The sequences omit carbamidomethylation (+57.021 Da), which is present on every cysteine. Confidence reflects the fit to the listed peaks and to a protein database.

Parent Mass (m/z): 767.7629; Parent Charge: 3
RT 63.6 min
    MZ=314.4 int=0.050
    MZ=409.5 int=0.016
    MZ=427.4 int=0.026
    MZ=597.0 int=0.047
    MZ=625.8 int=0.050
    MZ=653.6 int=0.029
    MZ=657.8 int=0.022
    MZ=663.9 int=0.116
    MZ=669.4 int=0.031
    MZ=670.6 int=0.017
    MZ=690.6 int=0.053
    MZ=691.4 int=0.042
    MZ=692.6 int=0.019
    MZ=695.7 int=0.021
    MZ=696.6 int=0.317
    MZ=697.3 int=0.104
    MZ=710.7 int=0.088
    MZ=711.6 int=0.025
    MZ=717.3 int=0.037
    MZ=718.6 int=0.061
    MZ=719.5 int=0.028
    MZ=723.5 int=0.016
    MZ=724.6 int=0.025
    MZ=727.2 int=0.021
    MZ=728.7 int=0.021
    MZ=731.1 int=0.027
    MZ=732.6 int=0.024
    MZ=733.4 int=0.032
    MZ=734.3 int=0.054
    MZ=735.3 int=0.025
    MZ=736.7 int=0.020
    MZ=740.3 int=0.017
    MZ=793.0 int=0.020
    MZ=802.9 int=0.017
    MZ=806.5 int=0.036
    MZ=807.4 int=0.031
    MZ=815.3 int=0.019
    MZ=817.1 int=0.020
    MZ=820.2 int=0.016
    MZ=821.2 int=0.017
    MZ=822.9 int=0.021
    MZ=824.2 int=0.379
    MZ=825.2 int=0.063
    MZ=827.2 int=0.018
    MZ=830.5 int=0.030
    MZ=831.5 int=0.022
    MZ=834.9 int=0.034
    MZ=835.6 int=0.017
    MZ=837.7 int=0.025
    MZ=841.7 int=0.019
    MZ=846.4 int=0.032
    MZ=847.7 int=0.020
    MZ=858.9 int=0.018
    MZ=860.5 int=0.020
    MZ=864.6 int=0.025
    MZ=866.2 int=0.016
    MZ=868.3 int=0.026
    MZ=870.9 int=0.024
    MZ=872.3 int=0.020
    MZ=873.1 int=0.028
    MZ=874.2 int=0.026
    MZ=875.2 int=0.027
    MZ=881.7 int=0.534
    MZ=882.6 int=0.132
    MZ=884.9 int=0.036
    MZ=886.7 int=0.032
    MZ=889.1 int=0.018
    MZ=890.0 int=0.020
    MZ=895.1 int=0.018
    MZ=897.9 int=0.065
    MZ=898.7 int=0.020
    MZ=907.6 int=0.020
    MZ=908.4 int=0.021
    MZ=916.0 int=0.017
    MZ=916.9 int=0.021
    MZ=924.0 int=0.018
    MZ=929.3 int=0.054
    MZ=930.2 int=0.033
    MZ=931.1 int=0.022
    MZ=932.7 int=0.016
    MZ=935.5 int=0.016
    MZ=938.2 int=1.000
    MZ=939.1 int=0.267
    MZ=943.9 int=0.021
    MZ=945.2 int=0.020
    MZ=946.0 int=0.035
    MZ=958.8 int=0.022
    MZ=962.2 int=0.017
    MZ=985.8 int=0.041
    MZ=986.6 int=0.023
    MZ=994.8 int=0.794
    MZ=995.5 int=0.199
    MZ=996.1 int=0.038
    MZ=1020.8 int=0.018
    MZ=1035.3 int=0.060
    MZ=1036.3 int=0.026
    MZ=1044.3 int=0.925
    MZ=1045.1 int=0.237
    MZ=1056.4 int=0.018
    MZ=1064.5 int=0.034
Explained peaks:
ion	m/z
y5	669.4
y6	806.5
y11(2+)	710.7
y13(2+)	824.2
y14(2+)	881.7
y15(2+)	938.2
y16(2+)	994.8
y16(3+)	663.9
y17(2+)	1044.3
y17(3+)	696.6
b4	427.4
Best match: TLVLLDNLNLRETHSLFFR
Estimated probability: 0.99
Intensity explained: 57%
Bond coverage: 8 of 18
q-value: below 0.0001

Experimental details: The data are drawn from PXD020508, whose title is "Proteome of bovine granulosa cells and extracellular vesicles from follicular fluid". Sample from Bos taurus. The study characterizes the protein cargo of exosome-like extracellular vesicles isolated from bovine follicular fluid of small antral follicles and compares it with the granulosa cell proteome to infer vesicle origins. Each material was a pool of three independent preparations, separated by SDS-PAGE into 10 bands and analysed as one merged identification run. Sample details: material: granulosa cells; setting: small antral follicles 3-6 mm; extract: SDS-PAGE 10 bands, in-gel trypsin digest. Peptides were generated by digestion with trypsin. The measurements were made on LTQ Orbitrap Velos. Fragment m/z values are accurate only to about 0.5.